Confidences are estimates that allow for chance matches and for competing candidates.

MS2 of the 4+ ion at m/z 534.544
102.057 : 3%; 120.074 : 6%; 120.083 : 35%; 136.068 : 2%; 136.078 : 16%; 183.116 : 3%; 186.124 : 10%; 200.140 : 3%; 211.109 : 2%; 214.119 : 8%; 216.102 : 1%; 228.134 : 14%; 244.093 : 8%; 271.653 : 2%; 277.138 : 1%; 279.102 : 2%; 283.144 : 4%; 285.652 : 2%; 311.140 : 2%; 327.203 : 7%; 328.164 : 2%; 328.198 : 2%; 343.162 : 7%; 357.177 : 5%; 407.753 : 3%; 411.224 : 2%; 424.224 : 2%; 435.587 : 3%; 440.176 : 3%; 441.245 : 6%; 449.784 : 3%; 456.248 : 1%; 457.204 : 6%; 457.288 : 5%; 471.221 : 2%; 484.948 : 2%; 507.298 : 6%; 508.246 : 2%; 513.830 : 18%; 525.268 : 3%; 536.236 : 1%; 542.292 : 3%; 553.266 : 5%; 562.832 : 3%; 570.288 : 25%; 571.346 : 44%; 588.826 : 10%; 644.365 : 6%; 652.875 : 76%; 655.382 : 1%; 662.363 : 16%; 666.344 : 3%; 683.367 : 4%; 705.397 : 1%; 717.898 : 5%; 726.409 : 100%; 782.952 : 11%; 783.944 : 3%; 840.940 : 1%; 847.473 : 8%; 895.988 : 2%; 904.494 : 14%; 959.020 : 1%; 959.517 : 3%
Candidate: INVNEIFYDLVRQINRK selected as M+1, good
Elemental formula: C96H156N28O27
Calculated mass: 2133.1695 Da
Bonds covered: 10 of 16
Precursor neutral mass: 2134.147 Da (M+1 peak)
Assigned peaks: y6++ at 407.753, y7++ at 457.288, y8++ at 513.830, y9++ at 571.346, y10++ at 652.875, y10+++ at 435.587, y11++ at 726.409, y12++ at 782.952, y13++ at 847.473, y14++ at 904.494, b2+ at 228.134, b3+ at 327.203, b4+ at 441.245, b5+ at 570.288, b6+ at 683.367, y9-NH3++ at 562.832, y10-NH3++ at 644.365, y11-NH3++ at 717.898, y14-NH3++ at 895.988, b2-NH3+ at 211.109, b4-NH3+ at 424.224, b5-NH3+ at 553.266, b6-NH3+ at 666.344, a2+ at 200.140, a5+ at 542.292, a6+ at 655.382, internal NV-CO at 186.124, internal NV at 214.119, internal NE at 244.093, internal FY-CO at 283.144, internal FY at 311.140, internal NVN at 328.164, internal VNE at 343.162, internal NEI at 357.177, internal VNEI at 456.248, internal NVNE at 457.204, immonium F at 120.083, immonium Y at 136.078

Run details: The analysed material came from Homo sapiens. Proteins were digested with trypsin. Fragmentation = HCD.